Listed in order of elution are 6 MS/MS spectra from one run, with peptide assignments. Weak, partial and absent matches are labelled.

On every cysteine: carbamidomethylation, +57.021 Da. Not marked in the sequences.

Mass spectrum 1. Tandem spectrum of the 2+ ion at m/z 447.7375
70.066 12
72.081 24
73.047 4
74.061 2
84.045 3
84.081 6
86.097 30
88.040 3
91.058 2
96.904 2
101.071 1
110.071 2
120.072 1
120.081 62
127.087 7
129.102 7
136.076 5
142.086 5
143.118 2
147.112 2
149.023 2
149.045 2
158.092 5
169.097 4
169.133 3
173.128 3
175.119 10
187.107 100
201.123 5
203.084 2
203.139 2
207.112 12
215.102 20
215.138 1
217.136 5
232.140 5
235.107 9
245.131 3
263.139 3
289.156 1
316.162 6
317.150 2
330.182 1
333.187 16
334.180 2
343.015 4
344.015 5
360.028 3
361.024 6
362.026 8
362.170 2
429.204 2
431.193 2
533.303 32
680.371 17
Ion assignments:
ion	m/z
y1	175.119
y2	232.140
y3	333.187
y5	533.303
y6	680.371
b2	215.102
b3	362.170
y1-NH3	158.092
y3-NH3	316.162
b4-H2O	431.193
a1	88.040
a2	187.107
internal SI-CO	173.128
internal SI	201.123
internal FS-CO	207.112
internal IT	215.138
internal FS	235.107
immonium V	72.081
immonium T	74.061
immonium L/I	86.097
immonium F	120.081
Best match: DVFSITGR (prob. 95%)
Formula: C39H63N11O13
Matched intensity: 75%
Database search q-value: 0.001
Neutral mass: 893.460 Da

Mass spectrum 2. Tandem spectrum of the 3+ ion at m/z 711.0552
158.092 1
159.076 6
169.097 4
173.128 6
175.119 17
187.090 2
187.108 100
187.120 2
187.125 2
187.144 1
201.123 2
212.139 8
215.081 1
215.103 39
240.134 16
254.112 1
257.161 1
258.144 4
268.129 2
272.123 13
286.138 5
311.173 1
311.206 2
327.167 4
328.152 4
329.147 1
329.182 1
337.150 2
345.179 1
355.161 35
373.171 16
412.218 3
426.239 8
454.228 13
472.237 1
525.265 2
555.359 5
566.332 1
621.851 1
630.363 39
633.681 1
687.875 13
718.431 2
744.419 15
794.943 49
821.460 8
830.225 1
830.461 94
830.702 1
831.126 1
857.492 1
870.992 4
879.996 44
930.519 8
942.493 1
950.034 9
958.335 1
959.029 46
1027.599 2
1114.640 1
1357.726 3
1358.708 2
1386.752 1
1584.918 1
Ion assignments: none
Best match: no peptide assigned
Neutral mass: 2130.144 Da

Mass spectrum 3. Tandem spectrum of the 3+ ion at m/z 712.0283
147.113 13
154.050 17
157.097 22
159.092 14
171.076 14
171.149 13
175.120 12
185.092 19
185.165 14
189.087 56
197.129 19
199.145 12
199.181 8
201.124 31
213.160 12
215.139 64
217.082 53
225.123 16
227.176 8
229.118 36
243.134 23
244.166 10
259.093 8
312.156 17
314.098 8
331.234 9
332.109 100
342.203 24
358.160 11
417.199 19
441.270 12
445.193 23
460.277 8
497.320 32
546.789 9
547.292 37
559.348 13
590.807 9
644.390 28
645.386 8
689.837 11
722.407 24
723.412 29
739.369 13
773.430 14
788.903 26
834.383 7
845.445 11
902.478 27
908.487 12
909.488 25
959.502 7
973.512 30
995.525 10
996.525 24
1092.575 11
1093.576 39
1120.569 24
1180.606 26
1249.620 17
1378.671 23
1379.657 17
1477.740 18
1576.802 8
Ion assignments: none
Best match: no confident match
Neutral mass: 2133.063 Da

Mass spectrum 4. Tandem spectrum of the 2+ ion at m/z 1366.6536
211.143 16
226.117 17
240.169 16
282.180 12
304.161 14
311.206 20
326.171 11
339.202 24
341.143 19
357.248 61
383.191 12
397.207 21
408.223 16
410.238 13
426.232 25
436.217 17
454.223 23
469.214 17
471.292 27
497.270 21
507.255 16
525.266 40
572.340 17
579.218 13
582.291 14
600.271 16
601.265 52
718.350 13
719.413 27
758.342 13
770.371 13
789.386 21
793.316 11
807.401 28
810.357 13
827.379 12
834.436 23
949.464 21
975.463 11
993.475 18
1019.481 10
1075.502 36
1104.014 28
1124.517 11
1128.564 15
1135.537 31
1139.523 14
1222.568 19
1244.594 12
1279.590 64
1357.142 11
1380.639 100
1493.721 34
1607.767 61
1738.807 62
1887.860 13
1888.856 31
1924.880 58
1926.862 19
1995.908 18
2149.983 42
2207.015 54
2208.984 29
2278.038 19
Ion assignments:
ion	m/z
y2	304.161
y4	579.218
y6	793.316
y8	1019.481
y15	1887.860
y15 M+1	1888.856
Best match: NWSLDNLPFSHDWVLIVDCDER picked at isotope +2 (prob. 35%)
Neutral mass: 2731.293 Da (M+2 peak)

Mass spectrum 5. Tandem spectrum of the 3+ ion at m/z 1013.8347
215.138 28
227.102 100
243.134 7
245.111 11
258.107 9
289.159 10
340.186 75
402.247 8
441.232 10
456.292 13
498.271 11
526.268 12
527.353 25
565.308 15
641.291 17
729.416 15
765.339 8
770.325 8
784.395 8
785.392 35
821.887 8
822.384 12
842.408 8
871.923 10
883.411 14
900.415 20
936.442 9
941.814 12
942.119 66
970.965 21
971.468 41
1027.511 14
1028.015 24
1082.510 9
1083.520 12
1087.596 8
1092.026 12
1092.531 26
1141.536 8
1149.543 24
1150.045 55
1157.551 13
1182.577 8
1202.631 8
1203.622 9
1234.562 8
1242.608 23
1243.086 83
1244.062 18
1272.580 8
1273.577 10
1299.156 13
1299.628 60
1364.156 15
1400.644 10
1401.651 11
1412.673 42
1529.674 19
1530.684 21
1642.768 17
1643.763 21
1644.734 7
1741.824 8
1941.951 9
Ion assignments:
ion	m/z
y2	289.159
y3	402.247
y4	565.308
y6	785.392
y7	900.415
y9	1157.551
y10	1272.580
y11	1400.644
y12	1529.674
y12 2+	765.339
y13	1642.768
y13 2+	821.887
y14	1741.824
y16 2+	970.965
y17 2+	1027.511
y18 2+	1092.026
y19 2+	1149.543
b2	215.138
b4	441.232
y18-NH3 2+	1083.520
internal PEL	340.186
internal PELW	526.268
internal PELWD	641.291
y13 2+ M+1	822.384
y16 2+ M+1	971.468
y17 2+ M+1	1028.015
y18 2+ M+1	1092.531
y19 2+ M+1	1150.045
y10 M+1	1273.577
y11 M+1	1401.651
y12 M+1	1530.684
y13 M+1	1643.763
Best match: ITPELWDEIAQVIEQN[+0.9840]EKDGYYLNR picked at isotope +2 (prob. 90%)
Formula: C136H205N33O46
Matched intensity: 49%
Neutral mass: 3038.482 Da (M+2 peak)

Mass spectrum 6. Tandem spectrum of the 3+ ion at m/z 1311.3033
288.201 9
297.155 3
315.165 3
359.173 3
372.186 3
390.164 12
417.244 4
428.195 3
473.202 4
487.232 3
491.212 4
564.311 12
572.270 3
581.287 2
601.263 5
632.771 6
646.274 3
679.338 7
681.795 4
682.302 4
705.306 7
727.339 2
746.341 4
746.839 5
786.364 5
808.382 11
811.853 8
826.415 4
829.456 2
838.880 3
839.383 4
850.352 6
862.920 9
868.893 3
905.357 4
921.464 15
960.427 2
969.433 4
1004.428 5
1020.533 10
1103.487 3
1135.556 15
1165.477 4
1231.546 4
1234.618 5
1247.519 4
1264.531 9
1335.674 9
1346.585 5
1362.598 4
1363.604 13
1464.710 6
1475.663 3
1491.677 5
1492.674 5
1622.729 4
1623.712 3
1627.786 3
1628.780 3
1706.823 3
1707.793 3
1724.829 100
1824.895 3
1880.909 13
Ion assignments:
ion	m/z
y2	288.201
y3	417.244
y4	564.311
y5	679.338
y6	808.382
y7	921.464
y8	1020.533
y9	1135.556
y10	1234.618
y11	1335.674
y12	1464.710
y13	1627.786
y14	1724.829
y14 2+	862.920
y16	1880.909
b5	646.274
b7	850.352
b10	1165.477
b11	1264.531
b12	1363.604
b13	1491.677
b14	1622.729
y14-H2O	1706.823
y14-NH3	1707.793
b11-NH3	1247.519
b12-NH3	1346.585
internal LNS-H2O	297.155
internal LNS	315.165
internal VQM	359.173
internal NSLG	372.186
internal PYE	390.164
internal QMLN	487.232
internal PYET	491.212
internal PYETVD	705.306
b13 M+1	1492.674
y13 M+1	1628.780
Best match: LM[+15.9949]PQCGFSNNVVQMLNSLGVPYETVDVLEDFEIR picked at isotope +2 (prob. 95%)
Formula: C172H269N43O56S3
Matched intensity: 76%
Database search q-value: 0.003
Neutral mass: 3930.888 Da (M+2 peak)

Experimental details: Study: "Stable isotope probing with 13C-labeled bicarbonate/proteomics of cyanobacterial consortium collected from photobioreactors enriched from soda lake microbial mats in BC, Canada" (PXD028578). Species: Phormidium sp. OSCR. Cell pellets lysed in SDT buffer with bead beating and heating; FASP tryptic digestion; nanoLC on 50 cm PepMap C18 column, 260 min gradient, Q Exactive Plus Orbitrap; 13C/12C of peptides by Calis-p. Recorded for this sample: material: cell pellet; treatment: 13C-bicarbonate (2% 13C); setting: stirred photobioreactor, 16:8 h light:dark. Digestion: trypsin. Peptide fragmentation: HCD.